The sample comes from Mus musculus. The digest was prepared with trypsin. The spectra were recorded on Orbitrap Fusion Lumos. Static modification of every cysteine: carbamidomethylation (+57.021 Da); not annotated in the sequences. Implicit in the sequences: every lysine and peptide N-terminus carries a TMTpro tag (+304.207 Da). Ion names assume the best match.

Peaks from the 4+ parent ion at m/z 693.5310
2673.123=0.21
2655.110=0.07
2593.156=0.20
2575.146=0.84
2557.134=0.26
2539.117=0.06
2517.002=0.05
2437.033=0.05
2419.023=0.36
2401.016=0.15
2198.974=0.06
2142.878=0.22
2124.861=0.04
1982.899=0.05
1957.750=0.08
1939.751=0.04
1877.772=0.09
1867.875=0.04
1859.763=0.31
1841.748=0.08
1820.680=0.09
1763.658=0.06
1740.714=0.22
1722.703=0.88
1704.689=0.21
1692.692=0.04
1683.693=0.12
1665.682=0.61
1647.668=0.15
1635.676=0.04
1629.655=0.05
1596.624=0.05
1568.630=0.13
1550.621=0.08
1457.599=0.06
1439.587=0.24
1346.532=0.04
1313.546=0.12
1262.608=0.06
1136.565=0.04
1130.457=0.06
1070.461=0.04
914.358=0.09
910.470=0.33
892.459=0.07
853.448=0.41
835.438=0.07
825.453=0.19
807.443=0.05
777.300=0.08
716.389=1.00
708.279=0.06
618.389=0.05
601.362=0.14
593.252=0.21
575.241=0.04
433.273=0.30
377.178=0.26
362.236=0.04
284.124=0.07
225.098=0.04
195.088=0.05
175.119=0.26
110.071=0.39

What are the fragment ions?
175.12 = y(1), 377.18 = y(3), 593.25 = y(5), 708.28 = y(6), 362.24 = b(1), 433.27 = b(2), 601.36 = b(4), 716.39 = b(5), 853.45 = b(6), 910.47 = b(7), 1136.57 = b(9), 575.24 = y(5)-H2O, 777.30 = y(7)-H3PO4, 914.36 = y(8)-H3PO4, 1070.46 = y(9)-H3PO4, 1313.55 = y(12)-H3PO4, 1763.66 = y(16)-H3PO4, 1820.68 = y(17)-H3PO4, 1957.75 = y(18)-H3PO4, 835.44 = b(6)-H2O, 892.46 = b(7)-H2O, 1262.61 = b(11)-H3PO4, 825.45 = a(6), 284.12 = int. PAD, 110.07 = immonium H

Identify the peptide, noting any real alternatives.
  GAPADHGPEGS(ph)GGERHS(ph)DTDSDR (confident, 99%)

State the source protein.
Translocation protein SEC62 (Sec62, Q8BU14), residues 325 to 347.

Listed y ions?
y1, y3, y5 and y6.

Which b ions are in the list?
b1, b2, b4, b5, b6, b7 and b9.